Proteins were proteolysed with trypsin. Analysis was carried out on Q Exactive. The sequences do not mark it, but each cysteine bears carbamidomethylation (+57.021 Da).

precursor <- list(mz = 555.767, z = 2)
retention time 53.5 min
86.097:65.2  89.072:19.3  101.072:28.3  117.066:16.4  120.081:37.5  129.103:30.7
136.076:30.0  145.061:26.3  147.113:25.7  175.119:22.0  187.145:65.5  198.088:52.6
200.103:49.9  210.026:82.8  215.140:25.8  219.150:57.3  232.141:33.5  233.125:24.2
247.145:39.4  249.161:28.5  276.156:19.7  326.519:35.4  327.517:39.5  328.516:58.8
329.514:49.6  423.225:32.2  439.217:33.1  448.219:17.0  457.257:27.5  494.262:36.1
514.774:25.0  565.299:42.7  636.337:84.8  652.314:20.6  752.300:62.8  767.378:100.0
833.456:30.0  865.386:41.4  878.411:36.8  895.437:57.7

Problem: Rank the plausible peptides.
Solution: GSAQMAAAFEK - 99%

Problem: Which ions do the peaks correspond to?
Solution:
  101.072 imm. Q
  117.066 a2+
  120.081 imm. F
  129.103 y1-H2O+
  145.061 b2+
  147.113 y1+
  198.088 b3-H2O+
  276.156 y2+
  423.225 y3+
  439.217 y8-H2O++
  448.219 y8++
  494.262 y4+
  565.299 y5+
  636.337 y6+
  767.378 y7+
  878.411 y8-NH3+
  895.437 y8+